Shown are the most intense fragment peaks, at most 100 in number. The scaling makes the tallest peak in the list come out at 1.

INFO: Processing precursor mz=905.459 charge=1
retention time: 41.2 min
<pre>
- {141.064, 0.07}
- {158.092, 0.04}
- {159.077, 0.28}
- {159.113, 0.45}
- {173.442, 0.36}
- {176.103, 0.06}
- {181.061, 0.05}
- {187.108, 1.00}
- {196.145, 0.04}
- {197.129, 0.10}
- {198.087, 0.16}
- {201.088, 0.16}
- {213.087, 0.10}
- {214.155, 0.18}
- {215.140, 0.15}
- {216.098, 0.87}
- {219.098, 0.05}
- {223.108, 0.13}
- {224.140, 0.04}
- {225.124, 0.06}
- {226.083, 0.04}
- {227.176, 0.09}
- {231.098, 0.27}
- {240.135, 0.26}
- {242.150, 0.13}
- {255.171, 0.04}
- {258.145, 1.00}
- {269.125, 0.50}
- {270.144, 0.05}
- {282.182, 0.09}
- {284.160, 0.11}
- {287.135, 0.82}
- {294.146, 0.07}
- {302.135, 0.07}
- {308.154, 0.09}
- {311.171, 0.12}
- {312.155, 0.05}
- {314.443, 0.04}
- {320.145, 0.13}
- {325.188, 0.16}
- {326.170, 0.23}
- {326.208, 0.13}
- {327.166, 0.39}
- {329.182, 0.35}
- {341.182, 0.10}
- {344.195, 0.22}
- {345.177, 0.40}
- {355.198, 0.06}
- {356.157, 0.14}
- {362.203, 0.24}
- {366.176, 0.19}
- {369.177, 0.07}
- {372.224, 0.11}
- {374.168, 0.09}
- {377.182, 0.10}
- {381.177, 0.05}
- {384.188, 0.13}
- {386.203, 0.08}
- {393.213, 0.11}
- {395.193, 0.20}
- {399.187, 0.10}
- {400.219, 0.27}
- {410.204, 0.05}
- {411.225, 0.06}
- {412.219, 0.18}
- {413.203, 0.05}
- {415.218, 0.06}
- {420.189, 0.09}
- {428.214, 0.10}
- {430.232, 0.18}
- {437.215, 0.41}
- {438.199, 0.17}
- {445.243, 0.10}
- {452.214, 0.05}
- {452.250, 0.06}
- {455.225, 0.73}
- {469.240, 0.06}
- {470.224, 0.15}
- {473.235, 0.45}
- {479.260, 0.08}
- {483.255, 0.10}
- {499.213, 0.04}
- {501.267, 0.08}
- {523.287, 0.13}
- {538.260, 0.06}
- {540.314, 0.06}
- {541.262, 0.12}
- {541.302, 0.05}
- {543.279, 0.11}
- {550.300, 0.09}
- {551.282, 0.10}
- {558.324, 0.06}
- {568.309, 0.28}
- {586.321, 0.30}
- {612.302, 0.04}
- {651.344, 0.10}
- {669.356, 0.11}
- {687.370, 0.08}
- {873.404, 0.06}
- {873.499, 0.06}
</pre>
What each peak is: {"219.098": "y2", "320.145": "y3", "187.108": "b2", "258.145": "b3", "345.177": "b4", "473.235": "b5", "586.321": "b6", "687.370": "b7", "201.088": "y2-H2O", "302.135": "y3-H2O", "415.218": "y4-H2O", "543.279": "y5-H2O", "327.166": "b4-H2O", "455.225": "b5-H2O", "568.309": "b6-H2O", "669.356": "b7-H2O", "159.113": "a2", "445.243": "a5", "558.324": "a6", "269.125": "int(ASQ-H2O)", "287.135": "int(ASQ)", "311.171": "int(SQI-H2O)", "329.182": "int(SQI)", "386.203": "int(VASQ)", "400.219": "int(ASQI)", "430.232": "int(SQIT)"}
Leading candidate: SVASQITEA
Match probability: 99%
Mods: none
Chemical formula: C37H64N10O16
Theoretical neutral mass: 904.4502 Da
Intensity explained: 48%
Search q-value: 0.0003

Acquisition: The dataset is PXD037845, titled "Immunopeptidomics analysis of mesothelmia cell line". The sample was prepared from Homo sapiens. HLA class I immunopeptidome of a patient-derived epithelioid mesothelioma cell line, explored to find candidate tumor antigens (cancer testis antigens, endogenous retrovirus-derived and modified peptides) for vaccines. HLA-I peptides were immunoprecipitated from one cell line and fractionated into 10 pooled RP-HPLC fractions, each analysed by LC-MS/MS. A protease was not used on the sample before the peptides were measured. The instrument was Orbitrap Fusion.